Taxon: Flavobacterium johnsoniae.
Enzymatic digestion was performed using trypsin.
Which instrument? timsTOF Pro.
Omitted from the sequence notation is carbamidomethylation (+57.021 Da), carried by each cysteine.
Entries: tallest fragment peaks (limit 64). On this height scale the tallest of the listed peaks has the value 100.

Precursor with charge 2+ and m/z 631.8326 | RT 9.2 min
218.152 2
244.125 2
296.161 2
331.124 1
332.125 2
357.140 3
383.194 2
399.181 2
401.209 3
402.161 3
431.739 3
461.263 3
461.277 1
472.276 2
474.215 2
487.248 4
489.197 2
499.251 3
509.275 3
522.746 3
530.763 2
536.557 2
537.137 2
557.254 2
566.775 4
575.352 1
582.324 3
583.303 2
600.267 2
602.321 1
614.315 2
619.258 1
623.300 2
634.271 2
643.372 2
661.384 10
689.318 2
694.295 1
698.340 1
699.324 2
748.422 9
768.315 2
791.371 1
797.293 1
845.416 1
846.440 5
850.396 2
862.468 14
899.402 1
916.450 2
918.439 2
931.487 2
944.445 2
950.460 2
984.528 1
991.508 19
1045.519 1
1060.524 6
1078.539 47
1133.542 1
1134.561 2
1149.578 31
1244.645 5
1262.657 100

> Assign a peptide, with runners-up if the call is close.
IASENSSIDKAK
Probability: 0.99
Alternative assignments: n/a

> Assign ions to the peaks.
parent+ 1262.657; y10+ 1078.539; y11+ 1149.578; y9+ 991.508; y8+ 862.468; y6+ 661.384; y7+ 748.422; y10-H2O+ 1060.524; y11-NH3++ 566.775; y9-H2O++ 487.248; b4+ 401.209; int(ASEN) 402.161; y8++ 431.739; b4-H2O+ 383.194; y10-H2O++ 530.763; b7+ 689.318; y6-H2O+ 643.372; y2+ 218.152; int(SEN) 331.124; b10+ 1045.519; y4+ 461.277; b9-H2O+ 899.402

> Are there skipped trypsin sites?
Cleavage did not occur after K10; the total is 1.

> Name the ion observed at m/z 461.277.
Ion: y4+. m/z: 461.277. Corresponds to the last 4 residues (DKAK), charge 1+.

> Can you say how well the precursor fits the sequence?
The mass error is -0.6 ppm, as the calculated m/z is 631.8330.